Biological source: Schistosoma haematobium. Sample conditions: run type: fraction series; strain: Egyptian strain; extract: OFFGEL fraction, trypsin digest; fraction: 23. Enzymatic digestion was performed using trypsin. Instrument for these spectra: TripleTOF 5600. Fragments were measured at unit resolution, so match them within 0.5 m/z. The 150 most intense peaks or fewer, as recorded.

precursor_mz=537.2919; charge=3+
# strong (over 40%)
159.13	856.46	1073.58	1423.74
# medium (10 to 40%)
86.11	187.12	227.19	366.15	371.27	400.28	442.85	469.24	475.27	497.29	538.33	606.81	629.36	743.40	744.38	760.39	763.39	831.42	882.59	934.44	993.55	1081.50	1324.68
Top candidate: SVVLMSHLGRPDGNK (good)
Mass error: +8.2 ppm
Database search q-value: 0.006
Order taken from the database: S1-V2, L4-S6, G9-K15
Explained peaks: {"86.11": "imm(L/I)", "159.13": "a2", "187.12": "b2", "371.27": "a4", "475.27": "y13^3", "497.29": "y9^2", "743.40": "y7", "744.38": "y7+i", "856.46": "y8", "993.55": "y9", "1324.68": "y12", "1423.74": "y13"}